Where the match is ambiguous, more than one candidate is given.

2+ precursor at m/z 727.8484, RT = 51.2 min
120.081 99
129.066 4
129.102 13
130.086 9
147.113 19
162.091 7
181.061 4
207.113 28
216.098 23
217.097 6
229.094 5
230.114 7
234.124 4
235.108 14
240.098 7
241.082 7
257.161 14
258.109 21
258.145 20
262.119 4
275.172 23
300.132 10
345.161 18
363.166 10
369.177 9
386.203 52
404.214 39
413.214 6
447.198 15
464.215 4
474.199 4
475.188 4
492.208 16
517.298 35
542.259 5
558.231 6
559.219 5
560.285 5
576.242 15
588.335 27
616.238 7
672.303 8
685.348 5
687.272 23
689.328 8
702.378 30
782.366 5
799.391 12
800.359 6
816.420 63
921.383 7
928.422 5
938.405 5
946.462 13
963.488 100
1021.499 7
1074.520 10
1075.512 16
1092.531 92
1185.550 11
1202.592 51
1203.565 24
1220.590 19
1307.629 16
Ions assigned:
120.081	F immonium
129.102	y_1-H2O
130.086	y_1-NH3
147.113	y_1
207.113	a_2
216.098	internal SQ
217.097	b_2-H2O
229.094	internal NN
230.114	internal QE-CO
234.124	internal FN-CO
235.108	b_2
240.098	internal QE-H2O
257.161	y_2-H2O
258.109	internal QE
258.145	y_2-NH3
262.119	internal FN
275.172	y_2
300.132	internal NNA
363.166	b_3
386.203	y_3-H2O
404.214	y_3
413.214	internal NNAI
447.198	internal FNNA
464.215	a_4
474.199	b_4-H2O
492.208	b_4
517.298	y_4
588.335	y_5
685.348	y_6-NH3
702.378	y_6
799.391	y_7-NH3
816.420	y_7
938.405	b_8
946.462	y_8-NH3
963.488	y_8
1074.520	y_9-H2O
1075.512	y_9-NH3
1092.531	y_9
1203.565	y_10-NH3
1220.590	y_10
1307.629	y_11
Best candidate: FSQEFNNAIEQK
Match confidence: 0.99
Modifications: none | Precursor error: -1.0 ppm | Share of listed intensity explained: 81% | Backbone bonds with an ion: 11 of 11 | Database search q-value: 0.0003 | Neutral mass: 1453.682 Da

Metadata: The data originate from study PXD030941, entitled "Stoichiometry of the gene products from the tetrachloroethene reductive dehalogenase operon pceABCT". The peptides result from digestion with trypsin. The spectra were recorded on Orbitrap Exploris 480.